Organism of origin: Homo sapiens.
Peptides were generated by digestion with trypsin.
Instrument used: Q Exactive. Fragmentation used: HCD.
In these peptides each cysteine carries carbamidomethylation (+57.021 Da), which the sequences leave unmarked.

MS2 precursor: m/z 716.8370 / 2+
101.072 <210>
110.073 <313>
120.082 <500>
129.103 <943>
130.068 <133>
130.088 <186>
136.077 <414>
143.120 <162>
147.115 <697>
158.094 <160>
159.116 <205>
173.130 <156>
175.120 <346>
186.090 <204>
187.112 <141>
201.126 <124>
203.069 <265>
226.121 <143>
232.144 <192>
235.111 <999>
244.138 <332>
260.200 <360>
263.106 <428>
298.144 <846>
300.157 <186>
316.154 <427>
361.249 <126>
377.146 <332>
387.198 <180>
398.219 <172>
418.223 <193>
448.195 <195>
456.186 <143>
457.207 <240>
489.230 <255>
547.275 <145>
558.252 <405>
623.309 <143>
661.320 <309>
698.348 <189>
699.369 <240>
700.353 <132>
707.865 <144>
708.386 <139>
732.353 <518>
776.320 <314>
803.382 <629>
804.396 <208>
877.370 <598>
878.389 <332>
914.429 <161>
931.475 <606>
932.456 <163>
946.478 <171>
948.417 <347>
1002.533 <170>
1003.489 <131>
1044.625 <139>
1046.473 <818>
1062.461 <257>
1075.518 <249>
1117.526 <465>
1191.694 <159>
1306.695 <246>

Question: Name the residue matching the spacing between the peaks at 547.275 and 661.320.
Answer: Subtraction gives 114.045, which matches the residue mass of asparagine (N) (114.043).

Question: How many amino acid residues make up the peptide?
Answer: 13 residues.

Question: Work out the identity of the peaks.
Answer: 175.12 (y1), 232.14 (y2), 418.22 (y3), 547.28 (y4), 661.32 (y5), 732.35 (y6), 803.38 (y7), 1046.47 (y9), 1117.53 (y10), 203.07 (b2), 316.15 (b3), 387.20 (b4), 158.09 (y1-NH3), 914.43 (y8-NH3), 298.14 (b3-H2O), 300.16 (int(LAD)), 101.07 (immonium Q)

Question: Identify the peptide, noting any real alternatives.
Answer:
  DSLADQAANEWGR | secure, 99%

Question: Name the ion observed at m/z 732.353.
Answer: What appears at m/z 732.353 is y6, namely the last 6 residues (ANEWGR), charge 1+.

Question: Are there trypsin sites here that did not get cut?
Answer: Missed sites: 0.

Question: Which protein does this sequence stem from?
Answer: Serum amyloid A-1 protein (SAA1, P0DJI8), residues 93 to 105.

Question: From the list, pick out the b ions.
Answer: b2, b3 and b4.